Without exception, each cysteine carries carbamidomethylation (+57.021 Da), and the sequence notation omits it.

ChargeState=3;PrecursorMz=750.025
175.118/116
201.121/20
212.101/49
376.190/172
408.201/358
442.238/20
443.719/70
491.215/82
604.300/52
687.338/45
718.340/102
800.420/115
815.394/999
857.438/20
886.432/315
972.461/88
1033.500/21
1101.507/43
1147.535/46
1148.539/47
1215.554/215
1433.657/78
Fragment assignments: y1 at 175.118; y3 at 376.190; y4 at 491.215; y5 at 604.300; y6 at 718.340; y7 at 815.394; y7^2+ at 408.201; y8 at 886.432; y8^2+ at 443.719; y9 at 1033.500; y11 at 1147.535; b4 at 442.238; b7 at 687.338; b8 at 800.420; b9 at 857.438; b10 at 972.461; b11 at 1101.507; b13 at 1215.554; b15 at 1433.657; int LS at 201.121; int PN at 212.101; y11 iso1 at 1148.539
Rank 1: DRGLSTGLGDEGGFAPNLDSNR
ID confidence: 0.99
Mods: none
Formula: C92H146N30O36
Calculated mass: 2247.0516 Da
Neutral mass: 2247.053 Da
Residues whose order the peaks leave open: D1-L4, S5-G7, S20-N21

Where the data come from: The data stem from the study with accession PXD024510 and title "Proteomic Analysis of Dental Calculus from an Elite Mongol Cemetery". Dental calculus demineralised and proteins extracted by SP3 modified for calculus, trypsin digestion; nanoLC on C18 HSS T3 column, Q Exactive or Q Exactive HF, data-dependent top-12 HCD. Sample conditions: organism: Homo sapiens; material: dental calculus (archaeological); extract: SP3 protein extraction, trypsin digest. Protease used: trypsin.